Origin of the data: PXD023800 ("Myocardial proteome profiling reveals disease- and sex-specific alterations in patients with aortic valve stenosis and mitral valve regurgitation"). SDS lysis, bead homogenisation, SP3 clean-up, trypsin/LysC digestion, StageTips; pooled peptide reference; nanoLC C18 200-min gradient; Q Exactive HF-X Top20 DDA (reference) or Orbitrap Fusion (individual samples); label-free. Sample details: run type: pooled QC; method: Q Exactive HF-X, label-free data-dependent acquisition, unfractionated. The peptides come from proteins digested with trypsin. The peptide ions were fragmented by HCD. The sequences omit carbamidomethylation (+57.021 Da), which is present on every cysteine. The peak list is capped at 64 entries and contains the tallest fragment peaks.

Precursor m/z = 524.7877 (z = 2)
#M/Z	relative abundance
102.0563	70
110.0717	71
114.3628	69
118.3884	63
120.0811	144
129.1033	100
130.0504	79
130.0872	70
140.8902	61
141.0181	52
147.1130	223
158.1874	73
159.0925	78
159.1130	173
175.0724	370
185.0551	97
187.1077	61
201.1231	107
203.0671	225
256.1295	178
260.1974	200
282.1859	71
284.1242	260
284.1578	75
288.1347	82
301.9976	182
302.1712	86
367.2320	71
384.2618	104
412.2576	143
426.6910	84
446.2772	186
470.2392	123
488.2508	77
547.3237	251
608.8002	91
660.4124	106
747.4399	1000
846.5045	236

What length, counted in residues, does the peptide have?
Peptide length = 9 residues.

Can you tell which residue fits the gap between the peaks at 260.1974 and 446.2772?
A residue mass of 186.0793, that of tryptophan (W), matches the observed gap of 186.0798.

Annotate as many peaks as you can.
[(147.1130, "y1"), (260.1974, "y2"), (446.2772, "y3"), (547.3237, "y4"), (660.4124, "y5"), (747.4399, "y6"), (846.5045, "y7"), (203.0671, "b2"), (129.1033, "y1-H2O"), (130.0872, "y1-NH3"), (185.0551, "b2-H2O"), (284.1242, "b3-H2O"), (175.0724, "a2"), (159.1130, "internal SV-CO"), (187.1077, "internal SV"), (201.1231, "internal SL"), (288.1347, "internal TW"), (302.1712, "internal SLT"), (488.2508, "internal SLTW"), (159.0925, "imm(W)")]

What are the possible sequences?
DSVSLTWLK - near certain, 99%

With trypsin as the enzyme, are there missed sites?
None.

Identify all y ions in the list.
y1, y2, y3, y4, y5, y6 and y7.

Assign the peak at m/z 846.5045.
The ion observed at m/z 846.5045 is y7. It represents the last 7 residues (VSLTWLK), charge 1+.

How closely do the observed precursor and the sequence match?
The m/z calculates to 524.7873, so the error is +0.7 ppm.